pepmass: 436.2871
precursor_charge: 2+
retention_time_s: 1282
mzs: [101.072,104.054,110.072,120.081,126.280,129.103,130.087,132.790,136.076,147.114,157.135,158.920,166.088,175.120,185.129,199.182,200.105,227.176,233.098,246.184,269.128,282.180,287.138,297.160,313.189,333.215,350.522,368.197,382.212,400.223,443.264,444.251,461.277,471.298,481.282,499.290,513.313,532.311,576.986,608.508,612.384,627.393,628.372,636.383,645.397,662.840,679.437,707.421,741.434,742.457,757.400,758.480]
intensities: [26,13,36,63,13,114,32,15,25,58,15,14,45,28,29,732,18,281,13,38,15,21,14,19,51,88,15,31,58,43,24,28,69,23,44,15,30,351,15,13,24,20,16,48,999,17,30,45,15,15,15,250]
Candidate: LLLAQSVK
Probability: 0.99
Calculated monoisotopic mass: 870.5539 Da
Mass error: +6.6 ppm
Observed mass: 870.560 Da
Residues the ladder does not order: none
Peak identities: [(101.072, "imm(Q)"), (129.103, "y1-H2O"), (130.087, "y1-NH3"), (147.114, "y1"), (157.135, "LA-CO internal"), (185.129, "LA internal"), (199.182, "a2"), (200.105, "AQ internal"), (227.176, "b2"), (246.184, "y2"), (269.128, "AQS-H2O internal"), (287.138, "AQS internal"), (313.189, "LAQ internal"), (333.215, "y3"), (400.223, "LAQS internal"), (443.264, "y4-H2O"), (444.251, "y4-NH3"), (461.277, "y4"), (532.311, "y5"), (627.393, "y6-H2O"), (628.372, "y6-NH3"), (645.397, "y6"), (758.480, "y7")]

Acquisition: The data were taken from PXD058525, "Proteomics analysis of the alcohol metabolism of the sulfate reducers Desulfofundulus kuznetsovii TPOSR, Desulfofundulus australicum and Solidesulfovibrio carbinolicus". Sample details: material: cells; genotype: wild type; treatment: electron donor: methanol; dose: 20 mM; medium: sulfate basal medium with cobalt and vitamin B12; time: mid-exponential phase. Proteins were cut into peptides with trypsin. MS/MS on Orbitrap Exploris 480, fragmentation by HCD.